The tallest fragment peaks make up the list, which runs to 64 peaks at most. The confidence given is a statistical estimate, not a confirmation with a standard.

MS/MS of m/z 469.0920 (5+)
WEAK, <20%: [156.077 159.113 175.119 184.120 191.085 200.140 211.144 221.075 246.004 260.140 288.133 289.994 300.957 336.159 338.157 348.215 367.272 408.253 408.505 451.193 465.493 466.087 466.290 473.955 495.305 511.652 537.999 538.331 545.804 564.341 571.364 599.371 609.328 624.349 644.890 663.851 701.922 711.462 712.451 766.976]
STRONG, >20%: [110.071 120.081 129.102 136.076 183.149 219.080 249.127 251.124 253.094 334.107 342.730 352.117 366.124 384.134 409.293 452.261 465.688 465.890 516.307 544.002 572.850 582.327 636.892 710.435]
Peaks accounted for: 175.12 is y1, 452.26 is y7++, 516.31 is y8++, 572.85 is y9++, 636.89 is y10++, 710.44 is y11++, 473.96 is y11+++, 766.98 is y12++, 511.65 is y12+++, 544.00 is y13+++, 599.37 is b5, 712.45 is b6, 564.34 is y9-NH3++, 701.92 is y11-NH3++, 120.08 is b2-NH3++, 348.22 is b6-NH3++, 711.46 is b12-NH3++, 465.49 is prec-H2O^5, 465.69 is prec-NH3^5, 465.89 is prec-NH3^5 isotope, 466.09 is prec-NH3^5 2nd isotope, 466.29 is prec-NH3^5 3rd isotope
Best candidate: RVKTNLPIFKLKESTVRRR - 99%
Chemical formula: C104H185N35O26; Precursor mass error: +0.3 ppm; Matched intensity: 35%; Backbone bonds with an ion: 9 of 18; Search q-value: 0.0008; Source protein: Sorting nexin-3 (SNX3, O60493); Order not shown by the fragments: R1-N5, E13-R18

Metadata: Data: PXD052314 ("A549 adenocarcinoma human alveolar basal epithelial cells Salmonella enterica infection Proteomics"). Species in the dataset: Escherichia coli and Homo sapiens. Which protease was used? None; the peptides were measured undigested. Acquired on Orbitrap Exploris 480 with HCD.